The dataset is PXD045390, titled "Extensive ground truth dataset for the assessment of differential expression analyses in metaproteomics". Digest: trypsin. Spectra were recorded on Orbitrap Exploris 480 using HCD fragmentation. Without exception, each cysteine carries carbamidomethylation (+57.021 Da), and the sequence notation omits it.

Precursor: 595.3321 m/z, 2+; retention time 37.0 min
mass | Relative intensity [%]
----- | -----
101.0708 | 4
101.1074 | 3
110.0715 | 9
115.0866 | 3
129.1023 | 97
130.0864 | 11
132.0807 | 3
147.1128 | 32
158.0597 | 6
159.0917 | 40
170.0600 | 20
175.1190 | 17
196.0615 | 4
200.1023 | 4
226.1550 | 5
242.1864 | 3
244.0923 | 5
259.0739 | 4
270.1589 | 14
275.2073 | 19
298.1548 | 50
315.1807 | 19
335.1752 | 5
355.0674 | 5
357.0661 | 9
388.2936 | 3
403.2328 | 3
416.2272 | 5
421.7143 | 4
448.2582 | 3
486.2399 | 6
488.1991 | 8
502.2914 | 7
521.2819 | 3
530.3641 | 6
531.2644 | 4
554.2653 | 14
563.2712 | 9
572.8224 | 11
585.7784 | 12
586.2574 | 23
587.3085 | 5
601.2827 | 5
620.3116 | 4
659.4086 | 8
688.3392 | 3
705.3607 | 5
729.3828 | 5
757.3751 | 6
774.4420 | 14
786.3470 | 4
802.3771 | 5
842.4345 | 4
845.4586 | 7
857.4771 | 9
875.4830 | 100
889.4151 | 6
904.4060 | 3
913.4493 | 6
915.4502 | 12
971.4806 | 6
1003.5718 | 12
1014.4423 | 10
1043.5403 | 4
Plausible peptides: {"WKTDEAAIKK": 0.99}
PTMs: none
Molecular formula: C54H88N14O16
Monoisotopic mass: 1188.6503 Da
Error: -0.5 ppm
Intensity explained: 61%
Bond coverage: 8 of 9
Precursor neutral mass: 1188.650 Da
Explained peaks: y8+ at 875.4830, y1-H2O+ at 129.1023, b2-NH3+ at 298.1548, immonium W at 159.0917, y1+ at 147.1128, y2+ at 275.2073, b2+ at 315.1807, y7+ at 774.4420, y9+ at 1003.5718, b8+ at 915.4502, y1-NH3+ at 130.0864, y8-H2O+ at 857.4771, y6+ at 659.4086, y9++ at 502.2914, y5+ at 530.3641, b3+ at 416.2272, b7+ at 802.3771, b9+ at 1043.5403, b4+ at 531.2644, int(IK) at 242.1864, y3+ at 388.2936, immonium K at 101.1074
Probably mixed in: EM[+15.9949]AHQELGMK (2+), giving y3+ at 335.1752, y4+ at 448.2582, y6+ at 705.3607, y8+ at 913.4493